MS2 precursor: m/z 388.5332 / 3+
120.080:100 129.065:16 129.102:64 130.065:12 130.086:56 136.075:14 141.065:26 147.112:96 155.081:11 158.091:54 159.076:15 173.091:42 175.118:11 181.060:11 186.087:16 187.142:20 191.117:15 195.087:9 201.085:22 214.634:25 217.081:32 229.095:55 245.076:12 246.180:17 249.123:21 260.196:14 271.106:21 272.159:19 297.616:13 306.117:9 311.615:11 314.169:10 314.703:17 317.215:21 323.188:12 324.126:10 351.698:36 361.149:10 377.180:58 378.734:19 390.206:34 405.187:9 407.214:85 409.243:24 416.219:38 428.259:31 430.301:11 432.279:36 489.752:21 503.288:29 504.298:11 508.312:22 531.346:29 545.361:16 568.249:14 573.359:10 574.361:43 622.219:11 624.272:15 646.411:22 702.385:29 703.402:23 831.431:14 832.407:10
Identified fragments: 120.08 imm(F), 129.10 y1-H2O, 130.09 y1-NH3, 136.08 imm(Y), 147.11 y1, 158.09 a2, 186.09 b2, 246.18 y2, 306.12 EGH-H2O internal, 323.19 y5^2, 324.13 EGH internal, 351.70 y6^2, 407.21 y7-H2O^2, 409.24 y3, 416.22 y7^2, 489.75 y8^2, 508.31 y4, 702.39 y6, 831.43 y7
Putative peptide: NAFEGHVYVK 99%
Modified residues: none | Mass error: +0.6 ppm | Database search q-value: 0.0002 | Protein match: Cuticlin-3 (cut-3, Q19707) | Protein positions: 47-56 | Observed mass: 1162.578 Da | Order not fixed by the main ion series: N1-A2

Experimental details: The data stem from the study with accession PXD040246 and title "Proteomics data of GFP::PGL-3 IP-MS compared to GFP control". Biological source: Caenorhabditis elegans. Sample conditions: material: embryos; treatment: heat stress (26 °C); extract: GFP-Trap immunoprecipitation. For digestion, trypsin was used. Note that the data were acquired on Orbitrap Exploris 480 with HCD fragmentation.